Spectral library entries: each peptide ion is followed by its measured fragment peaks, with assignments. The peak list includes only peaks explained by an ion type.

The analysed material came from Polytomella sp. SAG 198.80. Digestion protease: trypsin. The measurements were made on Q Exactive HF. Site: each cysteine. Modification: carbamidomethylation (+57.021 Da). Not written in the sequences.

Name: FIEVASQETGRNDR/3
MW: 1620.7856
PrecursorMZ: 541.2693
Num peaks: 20
120.081 5 imm(F)
175.119 5 y1
233.165 12 a2
261.159 3 b2
359.684 3 y6 2+
390.203 1 b3
531.750 7 y9 2+
567.270 25 y10 2+
600.284 3 y5-NH3
607.799 1 y11-H2O 2+
616.803 32 y11 2+
658.318 3 b12-NH3 2+
672.325 24 y12-H2O 2+
681.324 100 y12 2+
701.333 7 y6-NH3
718.352 3 y6
737.864 12 y13 2+
830.375 8 y7-NH3
958.427 9 y8-NH3
1116.497 14 y10-NH3
Certainty: firm, 99%

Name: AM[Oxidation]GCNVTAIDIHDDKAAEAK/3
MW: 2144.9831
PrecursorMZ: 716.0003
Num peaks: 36
129.102 7 y1-H2O
147.113 4 y1
155.081 4 b2-CH4SO
201.123 2 y2-NH3
212.102 2 b3-CH4SO
219.080 6 b2
300.155 2 AID internal
329.183 2 y3-H2O
332.102 7 GCN internal
374.149 2 CNV internal
401.204 5 y4-NH3
418.230 5 y4
481.200 2 DIHD internal
486.174 2 b5-CH4SO
489.265 4 y5
492.742 20 y9 2+
549.282 22 y10 2+
585.243 11 b6-CH4SO
606.799 14 y11 2+
617.362 12 y6
663.336 19 y12 2+
698.863 20 y13 2+
732.396 19 y7
749.380 61 y14 2+
757.325 5 b8-CH4SO
798.914 20 y15 2+
829.400 10 y8-H2O
847.418 57 y8
964.457 24 y18 2+
984.472 100 y9
1097.541 63 y10
1194.569 17 y11-H2O
1212.581 96 y11
1325.663 39 y12
1396.692 39 y13
1497.744 77 y14
Certainty: firm, 99%

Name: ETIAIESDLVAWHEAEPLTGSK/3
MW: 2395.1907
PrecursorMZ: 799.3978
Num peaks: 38
110.071 2 imm(H)
129.102 5 y1-H2O
130.085 2 y1-NH3
143.117 2 VA-CO internal
147.112 5 y1
159.090 2 imm(W)
171.112 4 VA internal
197.127 2 TI-H2O internal
201.084 1 EA internal
201.122 3 DL-CO internal
203.101 3 a2
215.138 3 TI internal
229.116 2 DL internal
231.094 5 b2
234.144 2 y2
267.107 1 HE internal
291.164 4 y3
324.141 2 WH internal
326.168 25 b3-H2O
332.106 4 ESD internal
344.179 7 b3
392.211 7 y4
397.205 13 b4-H2O
415.215 10 b4
445.187 6 IESD internal
467.187 6 HEAE internal
528.294 6 b5
534.764 7 y10 2+
602.346 53 y6
712.862 7 y13 2+
731.378 8 y7
802.413 23 y8
925.938 10 y17-H2O 2+
931.458 42 y9
934.942 47 y17 2+
1068.527 100 y10
1254.598 56 y11
1325.625 61 y12
Certainty: firm, 99%

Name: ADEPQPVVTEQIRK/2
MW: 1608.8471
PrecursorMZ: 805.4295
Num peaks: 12
226.118 4 PQ internal
535.321 4 y9 2+
590.342 3 y10-H2O 2+
647.875 3 y11 2+
673.398 1 y5
774.445 8 y6
873.514 10 y7
972.578 4 y8
1052.599 3 y9-NH3
1069.635 100 y9
1197.684 7 y10
1294.736 10 y11
Certainty: firm, 99%

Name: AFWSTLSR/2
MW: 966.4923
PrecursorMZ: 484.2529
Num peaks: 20
120.081 13 imm(F)
159.091 12 imm(W)
173.128 2 LS-CO internal
175.118 6 y1
183.113 1 LS-H2O internal
191.117 10 a2
197.128 2 TL-H2O internal
201.123 4 LS internal
215.138 1 TL internal
219.112 2 b2
245.125 5 y2-NH3
262.149 2 y2
274.120 1 WS internal
302.170 1 STL internal
375.233 3 y3
476.282 12 y4
545.300 6 y5-H2O
563.313 68 y5
731.380 12 y6-H2O
749.391 100 y6
Certainty: firm, 99%